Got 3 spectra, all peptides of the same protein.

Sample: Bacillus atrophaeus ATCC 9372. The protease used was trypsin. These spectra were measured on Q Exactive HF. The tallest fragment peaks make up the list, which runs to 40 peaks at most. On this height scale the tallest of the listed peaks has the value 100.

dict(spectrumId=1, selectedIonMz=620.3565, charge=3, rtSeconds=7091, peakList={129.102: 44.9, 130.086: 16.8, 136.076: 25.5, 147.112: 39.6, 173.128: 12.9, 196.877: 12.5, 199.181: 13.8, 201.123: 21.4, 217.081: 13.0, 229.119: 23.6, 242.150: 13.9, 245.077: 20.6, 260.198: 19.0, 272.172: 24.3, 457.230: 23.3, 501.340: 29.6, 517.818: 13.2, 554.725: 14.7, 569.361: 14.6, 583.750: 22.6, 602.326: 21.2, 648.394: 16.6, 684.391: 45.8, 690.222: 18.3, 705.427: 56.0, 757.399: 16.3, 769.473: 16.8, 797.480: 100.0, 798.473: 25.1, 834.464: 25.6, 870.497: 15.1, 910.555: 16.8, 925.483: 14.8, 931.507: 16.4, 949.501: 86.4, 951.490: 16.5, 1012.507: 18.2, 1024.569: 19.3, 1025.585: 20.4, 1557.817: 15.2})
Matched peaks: [(147.112, "y1"), (260.198, "y2"), (501.340, "y5"), (705.427, "y7"), (834.464, "y8"), (949.501, "y9"), (569.361, "b5"), (684.391, "b6"), (797.480, "b7"), (910.555, "b8"), (1025.585, "b9"), (129.102, "y1-H2O"), (130.086, "y1-NH3"), (201.123, "int LD-CO"), (217.081, "int DE-CO"), (229.119, "int LD"), (242.150, "int GAL"), (245.077, "int DE"), (457.230, "int LDDL")]
Best match: KIVLDDLIDEGFGALIK
How sure: 0.99

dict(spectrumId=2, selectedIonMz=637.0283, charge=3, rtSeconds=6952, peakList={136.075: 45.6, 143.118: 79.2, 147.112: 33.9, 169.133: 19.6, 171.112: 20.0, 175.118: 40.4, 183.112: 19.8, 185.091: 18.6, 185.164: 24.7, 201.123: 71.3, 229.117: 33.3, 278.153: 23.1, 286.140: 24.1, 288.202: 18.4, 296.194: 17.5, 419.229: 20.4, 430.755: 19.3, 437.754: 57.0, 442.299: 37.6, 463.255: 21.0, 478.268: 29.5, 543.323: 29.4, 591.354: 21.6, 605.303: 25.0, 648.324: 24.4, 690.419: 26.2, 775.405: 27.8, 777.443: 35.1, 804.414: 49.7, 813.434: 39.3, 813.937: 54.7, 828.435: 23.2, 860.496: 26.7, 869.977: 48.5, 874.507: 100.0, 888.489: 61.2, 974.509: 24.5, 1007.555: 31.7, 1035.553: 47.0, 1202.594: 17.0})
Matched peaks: [(147.112, "y1"), (278.153, "y2"), (478.268, "y4"), (591.354, "y5"), (690.419, "y6"), (777.443, "y7"), (874.507, "y8"), (437.754, "y8++"), (813.434, "y14++"), (869.977, "y15++"), (171.112, "b2"), (775.405, "b7"), (888.489, "b8"), (1035.553, "b9"), (143.118, "a2"), (860.496, "a8"), (1007.555, "a9"), (183.112, "int LS-H2O"), (185.091, "int PS"), (201.123, "int LS"), (229.117, "int DI"), (136.075, "imm(Y)"), (813.937, "y14++ 13C")]
Best match: GIIGYRDIFPSVLSLMK
How sure: 0.99

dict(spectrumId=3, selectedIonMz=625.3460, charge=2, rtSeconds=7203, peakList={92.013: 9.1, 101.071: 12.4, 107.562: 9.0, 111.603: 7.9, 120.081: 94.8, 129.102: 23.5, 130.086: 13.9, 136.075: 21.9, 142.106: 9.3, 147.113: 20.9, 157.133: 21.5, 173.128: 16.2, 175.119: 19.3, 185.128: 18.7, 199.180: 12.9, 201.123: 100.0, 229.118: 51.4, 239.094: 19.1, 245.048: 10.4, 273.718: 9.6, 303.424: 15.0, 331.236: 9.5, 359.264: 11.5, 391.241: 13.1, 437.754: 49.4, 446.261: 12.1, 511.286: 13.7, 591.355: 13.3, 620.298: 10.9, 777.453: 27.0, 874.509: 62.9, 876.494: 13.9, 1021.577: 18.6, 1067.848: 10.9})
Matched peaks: [(147.113, "y1"), (391.241, "y3"), (591.355, "y5"), (777.453, "y7"), (874.509, "y8"), (437.754, "y8++"), (1021.577, "y9"), (511.286, "y9++"), (229.118, "b2"), (129.102, "y1-H2O"), (130.086, "y1-NH3"), (201.123, "a2"), (120.081, "imm(F)")]
Best match: DIFPSVLSLMK
How sure: 0.99

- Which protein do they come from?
  Acetoin reductase/2,3-butanediol dehydrogenase (BATR1942_00630, A0ABM5LTJ7).

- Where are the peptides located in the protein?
  GIIGYRDIFPSVLSLMK (289-305), DIFPSVLSLMK (295-305), KIVLDDLIDEGFGALIK (318-334).

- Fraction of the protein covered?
  Coverage by residue: 34 of 346 (10%).